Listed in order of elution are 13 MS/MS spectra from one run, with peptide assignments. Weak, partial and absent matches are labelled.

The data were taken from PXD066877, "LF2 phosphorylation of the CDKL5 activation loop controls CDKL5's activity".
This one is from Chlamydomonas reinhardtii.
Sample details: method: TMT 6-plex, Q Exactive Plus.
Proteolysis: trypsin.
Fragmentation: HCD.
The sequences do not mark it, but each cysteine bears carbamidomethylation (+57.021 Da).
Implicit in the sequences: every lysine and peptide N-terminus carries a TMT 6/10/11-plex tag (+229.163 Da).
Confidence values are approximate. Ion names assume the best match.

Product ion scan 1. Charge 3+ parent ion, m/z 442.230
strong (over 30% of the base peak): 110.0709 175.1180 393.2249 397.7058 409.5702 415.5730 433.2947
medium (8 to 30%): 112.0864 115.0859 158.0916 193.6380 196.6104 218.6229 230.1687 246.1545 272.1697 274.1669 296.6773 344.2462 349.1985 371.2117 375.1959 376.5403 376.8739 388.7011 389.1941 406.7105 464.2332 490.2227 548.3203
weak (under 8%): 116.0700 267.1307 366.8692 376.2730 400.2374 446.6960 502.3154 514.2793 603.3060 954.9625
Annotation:
mz,ion
376.2730,y1 +K
433.2947,y2 +G
548.3203,y3 +D
193.6380,b1^2 +R
446.6960,b5^2
296.6773,b3-98^2
397.7058,b5-98^2
409.5702,parent-98^3
110.0709,H immonium
112.0864,R-17 immonium
230.1687,tag ion
Proposed peptides: {"RS[+79.9663]HSDGK": "80%", "RSHS[+79.9663]DGK": "15%"}
Protein's organism: Chlamydomonas reinhardtii; Precursor neutral mass: 1323.668 Da

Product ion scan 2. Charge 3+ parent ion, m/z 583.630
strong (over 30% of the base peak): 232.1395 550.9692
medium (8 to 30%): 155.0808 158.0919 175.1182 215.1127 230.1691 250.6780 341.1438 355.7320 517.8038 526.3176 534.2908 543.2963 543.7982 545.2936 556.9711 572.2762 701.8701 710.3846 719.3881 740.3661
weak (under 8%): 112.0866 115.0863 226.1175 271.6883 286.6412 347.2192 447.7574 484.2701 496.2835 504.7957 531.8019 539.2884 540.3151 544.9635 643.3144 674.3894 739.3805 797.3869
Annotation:
mz,ion
175.1182,y1 +R
232.1395,y2 +G
572.2762,y6
286.6412,y6^2
643.3144,y7 +A
740.3661,y8 +P
797.3869,y9 +G
271.6883,b2^2 +RR
158.0919,y1-17
215.1127,y2-17
355.7320,b4-98^2
504.7957,b8-98^2
540.3151,b9-98^2
710.3846,b13-98^2
550.9692,parent-98^3
155.0808,int GP
226.1175,int GPA
341.1438,int PGAD
112.0866,R-17 immonium
230.1691,tag ion
Proposed peptides: {"RRVS[+79.9663]GSGPAPGADGR": "85%", "RRVSGS[+79.9663]GPAPGADGR": "15%"}
Modified residues: phosphorylation on S4; Theoretical neutral mass: 1747.8682 Da; Cleavages seen: 7 of 14; Protein's organism: Chlamydomonas reinhardtii; Precursor neutral mass: 1747.868 Da

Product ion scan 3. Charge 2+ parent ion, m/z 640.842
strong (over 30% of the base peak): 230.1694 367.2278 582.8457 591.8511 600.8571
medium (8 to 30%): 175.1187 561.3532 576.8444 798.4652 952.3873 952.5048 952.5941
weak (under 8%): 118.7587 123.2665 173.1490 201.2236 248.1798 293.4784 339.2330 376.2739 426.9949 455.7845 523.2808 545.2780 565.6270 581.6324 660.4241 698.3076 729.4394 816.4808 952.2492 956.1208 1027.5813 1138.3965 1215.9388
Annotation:
mz,ion
376.2739,y1 +K
561.3532,y4 +GGA
660.4241,y5 +V
367.2278,b1 +H
729.4394,y6-98
816.4808,y7-98
523.2808,b3-98
339.2330,a1
591.8511,parent-98^2
230.1694,tag ion
Proposed peptides: {"HSS[+79.9663]VGGAK": "90%", "HS[+79.9663]SVGGAK": "10%"}
Modified residues: phosphorylation on S3; Theoretical neutral mass: 1279.6691 Da; Cleavages seen: 4 of 7; Protein's organism: Chlamydomonas reinhardtii; Precursor neutral mass: 1279.669 Da

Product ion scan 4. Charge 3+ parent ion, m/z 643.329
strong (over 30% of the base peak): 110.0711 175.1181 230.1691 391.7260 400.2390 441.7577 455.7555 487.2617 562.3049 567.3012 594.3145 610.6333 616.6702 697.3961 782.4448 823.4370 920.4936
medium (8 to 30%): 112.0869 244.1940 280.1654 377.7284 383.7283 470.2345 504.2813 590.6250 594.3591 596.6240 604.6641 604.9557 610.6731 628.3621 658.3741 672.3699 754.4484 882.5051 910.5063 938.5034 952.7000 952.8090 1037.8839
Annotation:
mz,ion
175.1181,y1 +R
487.2617,y4 +PSQ
697.3961,y6 +PL
782.4448,b5
391.7260,b5^2
910.5063,b6 +Q
455.7555,b6^2
504.2813,b7^2 +P
470.2345,y4-17
823.4370,y8-98
920.4936,y9-98
628.3621,b4-17
567.3012,b9-98^2
672.3699,b11-98^2
754.4484,a5
882.5051,a6
610.6731,parent-98^3
110.0711,H immonium
112.0869,R-17 immonium
230.1691,tag ion
Proposed peptides: {"RTGTHQPGS[+79.9663]PLPSQR": "90%"}
Modified residues: phosphorylation on S9; Theoretical neutral mass: 1926.9628 Da; Cleavages seen: 6 of 14; Protein's organism: Chlamydomonas reinhardtii; Precursor neutral mass: 1926.965 Da

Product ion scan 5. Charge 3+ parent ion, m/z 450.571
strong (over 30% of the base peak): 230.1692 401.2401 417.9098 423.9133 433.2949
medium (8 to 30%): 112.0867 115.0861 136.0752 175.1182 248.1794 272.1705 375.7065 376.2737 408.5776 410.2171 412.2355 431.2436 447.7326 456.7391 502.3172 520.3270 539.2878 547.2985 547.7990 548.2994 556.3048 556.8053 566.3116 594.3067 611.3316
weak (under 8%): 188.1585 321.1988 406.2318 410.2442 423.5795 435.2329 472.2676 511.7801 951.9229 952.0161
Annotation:
mz,ion
376.2737,y1 +K
433.2949,y2 +G
431.2436,b3 +SGG
594.3067,b4 +Y
375.7065,b5^2 +R
502.3172,y3-98
410.2171,b6-98^2
566.3116,a4
417.9098,parent-98^3
112.0867,R-17 immonium
136.0752,Y immonium
230.1692,tag ion
Proposed peptides: {"SGGYRS[+79.9663]GK": "95%"}
Modified residues: phosphorylation on S6; Theoretical neutral mass: 1348.6906 Da; Cleavages seen: 5 of 7; Protein's organism: Chlamydomonas reinhardtii; Precursor neutral mass: 1348.691 Da

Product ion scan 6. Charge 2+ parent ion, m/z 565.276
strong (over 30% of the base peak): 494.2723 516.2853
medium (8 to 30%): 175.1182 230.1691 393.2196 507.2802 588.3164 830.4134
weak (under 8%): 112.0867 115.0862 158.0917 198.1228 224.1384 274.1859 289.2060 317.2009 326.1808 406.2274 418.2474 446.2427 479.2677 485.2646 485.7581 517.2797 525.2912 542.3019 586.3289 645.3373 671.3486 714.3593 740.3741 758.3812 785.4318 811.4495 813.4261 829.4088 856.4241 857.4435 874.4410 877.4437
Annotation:
mz,ion
175.1182,y1 +R
274.1859,y2 +V
317.2009,b1 +S
446.2427,b2 +E
517.2797,b3 +A
588.3164,b4 +A
158.0917,y1-17
586.3289,y6-98
671.3486,b5-18
758.3812,b6-98
289.2060,a1
418.2474,a2
516.2853,parent-98^2
112.0867,R-17 immonium
230.1691,tag ion
Proposed peptides: {"SEAATS[+79.9663]VR": "70%", "SEAAT[+79.9663]SVR": "25%"}
Protein's organism: Chlamydomonas reinhardtii; Precursor neutral mass: 1128.537 Da

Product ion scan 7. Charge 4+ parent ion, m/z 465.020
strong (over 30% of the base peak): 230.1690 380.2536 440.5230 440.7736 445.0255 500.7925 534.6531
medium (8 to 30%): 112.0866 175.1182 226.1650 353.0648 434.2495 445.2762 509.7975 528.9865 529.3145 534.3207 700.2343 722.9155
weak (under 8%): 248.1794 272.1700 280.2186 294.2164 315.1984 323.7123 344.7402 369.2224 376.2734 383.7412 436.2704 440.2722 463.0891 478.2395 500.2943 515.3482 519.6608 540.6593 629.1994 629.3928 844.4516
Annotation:
mz,ion
175.1182,y1 +R
323.7123,y3^2 +NK
380.2536,y4^2 +I
294.2164,b1^2 +K
344.7402,b2^2 +T
515.3482,y2-17
629.3928,y3-17
315.1984,y3-17^2
500.7925,b5-98^2
440.5230,parent-98^4
112.0866,R-17 immonium
230.1690,tag ion
440.7736,parent-98^4 M+1
Proposed peptides: {"KTQS[+79.9663]DINKR": "90%", "KT[+79.9663]QSDINKR": "10%"}
Modified residues: phosphorylation on S4; Theoretical neutral mass: 1856.0489 Da; Cleavages seen: 5 of 8; Protein's organism: Chlamydomonas reinhardtii; Precursor neutral mass: 1856.051 Da

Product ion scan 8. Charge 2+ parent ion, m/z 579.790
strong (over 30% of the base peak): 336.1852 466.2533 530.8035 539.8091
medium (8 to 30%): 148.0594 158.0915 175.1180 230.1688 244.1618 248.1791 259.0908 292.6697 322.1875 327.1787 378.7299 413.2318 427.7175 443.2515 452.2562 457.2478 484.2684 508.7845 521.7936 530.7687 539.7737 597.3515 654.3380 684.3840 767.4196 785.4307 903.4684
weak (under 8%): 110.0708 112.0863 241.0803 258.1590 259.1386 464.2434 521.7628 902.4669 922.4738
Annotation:
mz,ion
175.1180,y1 +R
464.2434,y4 +STT
158.0915,y1-17
258.1590,y2-18
259.1386,y2-17
413.2318,b3-98
484.2684,b4-98
597.3515,b5-98
684.3840,b6-98
785.4307,b7-98
530.8035,parent-98^2
112.0863,R-17 immonium
230.1688,tag ion
Proposed peptides: {"GGS[+79.9663]ALSTTR": "98%"}
Modified residues: phosphorylation on S3; Theoretical neutral mass: 1157.5645 Da; Cleavages seen: 2 of 8; Protein's organism: Chlamydomonas reinhardtii; Precursor neutral mass: 1157.565 Da

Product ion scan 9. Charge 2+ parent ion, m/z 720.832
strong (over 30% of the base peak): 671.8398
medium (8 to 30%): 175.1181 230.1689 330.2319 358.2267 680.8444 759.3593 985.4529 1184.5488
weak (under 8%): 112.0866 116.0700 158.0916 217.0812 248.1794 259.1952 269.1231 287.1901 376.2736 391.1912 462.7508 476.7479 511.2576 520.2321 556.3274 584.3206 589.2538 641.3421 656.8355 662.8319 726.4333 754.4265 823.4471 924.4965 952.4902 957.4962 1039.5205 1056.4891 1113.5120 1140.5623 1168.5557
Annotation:
mz,ion
175.1181,y1 +R
391.1912,y3 +SE
520.2321,y4 +E
287.1901,b1 +G
358.2267,b2 +A
584.3206,b4 +PE
641.3421,b5 +G
754.4265,b6 +L
158.0916,y1-17
589.2538,y5-98
759.3593,y7-98
985.4529,y9-98
1056.4891,y10-98
823.4471,b7-98
952.4902,b8-98
1039.5205,b9-98
1168.5557,b10-98
259.1952,a1
330.2319,a2
556.3274,a4
726.4333,a6
671.8398,parent-98^2
217.0812,int ES
112.0866,R-17 immonium
230.1689,tag ion
Proposed peptides: {"GAPEGLS[+79.9663]ESER": "99%"}
Modified residues: phosphorylation on S7; Theoretical neutral mass: 1439.6496 Da; Cleavages seen: 8 of 10; Precursor neutral mass: 1439.649 Da

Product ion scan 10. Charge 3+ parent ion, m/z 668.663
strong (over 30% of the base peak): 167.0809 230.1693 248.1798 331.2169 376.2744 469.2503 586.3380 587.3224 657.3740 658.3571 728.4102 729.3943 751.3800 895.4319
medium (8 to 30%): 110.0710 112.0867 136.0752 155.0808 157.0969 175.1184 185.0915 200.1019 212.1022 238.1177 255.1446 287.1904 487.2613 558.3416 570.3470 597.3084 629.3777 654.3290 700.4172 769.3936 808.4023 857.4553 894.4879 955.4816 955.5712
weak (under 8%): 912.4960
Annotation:
mz,ion
175.1184,y1 +R
331.2169,b1 +T
586.3380,b4 +PSA
657.3740,b5 +A
728.4102,b6 +A
912.4960,b8 +PS
469.2503,y5-98
597.3084,y7-98
654.3290,y8-98
751.3800,y9-98
808.4023,y10-98
895.4319,y11-98
894.4879,b8-18
558.3416,a4
629.3777,a5
700.4172,a6
155.0808,int GP
157.0969,int PS-28
167.0809,int PS-18
185.0915,int PS
212.1022,int GPG
112.0867,R-17 immonium
230.1693,tag ion
Proposed peptides: {"TPSAAAPSVSGPGGAPS[+79.9663]AGR": "99%"}
Modified residues: phosphorylation on S17; Theoretical neutral mass: 2002.9676 Da; Cleavages seen: 6 of 19; Protein's organism: Chlamydomonas reinhardtii; Precursor neutral mass: 2002.967 Da

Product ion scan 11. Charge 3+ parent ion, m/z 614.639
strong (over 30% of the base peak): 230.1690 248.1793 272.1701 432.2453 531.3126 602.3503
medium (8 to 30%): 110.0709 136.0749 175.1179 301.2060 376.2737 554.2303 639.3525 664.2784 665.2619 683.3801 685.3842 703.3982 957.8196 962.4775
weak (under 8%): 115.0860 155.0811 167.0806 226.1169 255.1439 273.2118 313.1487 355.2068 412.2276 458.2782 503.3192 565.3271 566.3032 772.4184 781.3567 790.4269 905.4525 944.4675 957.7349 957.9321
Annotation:
mz,ion
175.1179,y1 +R
272.1701,y2 +P
554.2303,y4 +TT[+79.9663]
781.3567,y6 +VQ
301.2060,b1 +A
432.2453,b2 +M
531.3126,b3 +V
602.3503,b4 +A
703.3982,b5 +T
790.4269,b6 +S
905.4525,b7 +D
962.4775,b8 +G
255.1439,y2-17
355.2068,y3-98
664.2784,y5-18
665.2619,y5-17
683.3801,y6-98
685.3842,b5-18
772.4184,b6-18
944.4675,b8-18
273.2118,a1
503.3192,a3
230.1690,tag ion
Proposed peptides: {"AMVATSDGVVQTT[+79.9663]PR": "98%"}
Modified residues: phosphorylation on T13; Theoretical neutral mass: 1840.8957 Da; Cleavages seen: 12 of 14; Protein's organism: Chlamydomonas reinhardtii; Precursor neutral mass: 1840.895 Da

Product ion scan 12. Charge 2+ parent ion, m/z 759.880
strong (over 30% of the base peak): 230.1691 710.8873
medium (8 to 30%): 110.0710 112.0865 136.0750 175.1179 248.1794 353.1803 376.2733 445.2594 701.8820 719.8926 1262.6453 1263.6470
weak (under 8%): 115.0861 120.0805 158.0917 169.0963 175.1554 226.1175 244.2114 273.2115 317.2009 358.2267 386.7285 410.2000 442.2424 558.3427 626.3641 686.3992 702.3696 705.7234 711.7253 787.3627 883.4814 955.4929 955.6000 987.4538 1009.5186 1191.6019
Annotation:
mz,ion
175.1179,y1 +R
317.2009,b1 +S
445.2594,b2 +Q
558.3427,b3 +L
686.3992,b4 +Q
158.0917,y1-17
883.4814,b6-98
710.8873,parent-98^2
112.0865,R-17 immonium
136.0750,Y immonium
230.1691,tag ion
Proposed peptides: {"SQLQS[+79.9663]QLYSR": "85%", "SQLQSQLYS[+79.9663]R": "15%"}
Modified residues: phosphorylation on S5; Theoretical neutral mass: 1517.7442 Da; Cleavages seen: 5 of 9; Protein's organism: Chlamydomonas reinhardtii; Precursor neutral mass: 1517.745 Da

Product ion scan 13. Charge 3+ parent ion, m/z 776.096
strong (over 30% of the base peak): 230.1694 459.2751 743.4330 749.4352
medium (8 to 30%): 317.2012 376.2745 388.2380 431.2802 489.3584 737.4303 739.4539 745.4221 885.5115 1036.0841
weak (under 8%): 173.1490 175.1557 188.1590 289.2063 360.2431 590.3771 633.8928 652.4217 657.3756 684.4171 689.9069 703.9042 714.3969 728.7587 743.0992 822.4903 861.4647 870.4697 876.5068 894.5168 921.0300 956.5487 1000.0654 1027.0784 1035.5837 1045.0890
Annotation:
mz,ion
376.2745,y1 +K
489.3584,y2 +L
652.4217,y3 +Y
739.4539,y4 +S
317.2012,b1 +S
388.2380,b2 +A
459.2751,b3 +A
657.3756,b5 +PT
714.3969,b6 +G
861.4647,b7 +F
703.9042,b10^2 +TSK
822.4903,y5-98
590.3771,y6-98^2
633.8928,y7-98^2
684.4171,y8-98^2
885.5115,y12-98^2
921.0300,y13-98^2
956.5487,y14-98^2
745.4221,b11-98^2
870.4697,b13-98^2
289.2063,a1
360.2431,a2
431.2802,a3
743.4330,parent-98^3
230.1694,tag ion
Proposed peptides: {"SAAPTGFTSKT[+79.9663]SYLK": "98%"}
Modified residues: phosphorylation on T11; Theoretical neutral mass: 2325.2590 Da; Cleavages seen: 11 of 14; Protein's organism: Chlamydomonas reinhardtii; Precursor neutral mass: 2325.266 Da